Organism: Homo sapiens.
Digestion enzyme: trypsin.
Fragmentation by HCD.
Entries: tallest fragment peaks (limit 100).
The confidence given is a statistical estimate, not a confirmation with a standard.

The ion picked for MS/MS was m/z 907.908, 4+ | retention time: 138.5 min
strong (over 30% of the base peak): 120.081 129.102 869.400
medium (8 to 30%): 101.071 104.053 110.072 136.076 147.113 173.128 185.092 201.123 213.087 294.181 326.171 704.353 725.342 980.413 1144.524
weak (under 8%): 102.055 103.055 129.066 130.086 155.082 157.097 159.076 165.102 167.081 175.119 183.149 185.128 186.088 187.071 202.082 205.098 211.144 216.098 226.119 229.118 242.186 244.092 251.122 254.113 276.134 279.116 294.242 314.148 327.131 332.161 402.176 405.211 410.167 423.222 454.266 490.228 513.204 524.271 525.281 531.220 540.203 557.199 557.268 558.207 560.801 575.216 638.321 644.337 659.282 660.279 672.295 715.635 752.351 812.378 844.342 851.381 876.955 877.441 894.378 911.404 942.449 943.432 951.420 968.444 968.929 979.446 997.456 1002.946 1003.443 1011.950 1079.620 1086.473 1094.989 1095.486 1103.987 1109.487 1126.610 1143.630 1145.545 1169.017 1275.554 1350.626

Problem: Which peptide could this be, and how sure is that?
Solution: FGNTEQGFKFGHVDQENSPSFMFQGSSNTEFK
Probability correct: 0.99

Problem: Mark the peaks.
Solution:
mz,ion
147.113,y1
294.181,y2
423.222,y3
524.271,y4
638.321,y5
725.342,y6
812.378,y7
869.400,y8
997.456,y9
1144.524,y10
1275.554,y11
968.929,y17++
205.098,b2
1350.626,b12
911.404,b16++
968.444,b17++
1011.950,b18++
1103.987,b20++
129.102,y1-H2O
130.086,y1-NH3
405.211,y3-H2O
851.381,y8-H2O
979.446,y9-H2O
980.413,y9-NH3
490.228,y9-H2O++
402.176,b4-H2O
531.220,b5-H2O
659.282,b6-H2O
1002.946,b18-H2O++
1003.443,b18-NH3++
1094.989,b20-H2O++
1095.486,b20-NH3++
1169.017,b21-NH3++
157.097,int(SP-CO)
167.081,int(SP-H2O)
185.092,int(SP)
186.088,int(QG)
202.082,int(NS)
216.098,int(NT)
244.092,int(DQ)
251.122,int(FM-CO)
276.134,int(FQ)
279.116,int(FM)
314.148,int(PSF-H2O)
332.161,int(PSF)
101.071,imm(Q)
102.055,imm(E)
104.053,imm(M)
110.072,imm(H)
120.081,imm(F)

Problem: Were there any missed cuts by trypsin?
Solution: No cut occurred after K9, so the count is 1.

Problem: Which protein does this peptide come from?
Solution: E3 SUMO-protein ligase RanBP2 (RANBP2, P49792), residues 1852 to 1883.

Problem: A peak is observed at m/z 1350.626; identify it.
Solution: Identity of m/z 1350.626: b12 - the first 12 residues (FGNTEQGFKFGH), charge 1+.

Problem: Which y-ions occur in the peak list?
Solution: y1, y2, y3, y4, y5, y6, y7, y8, y9, y10, y11 and y17.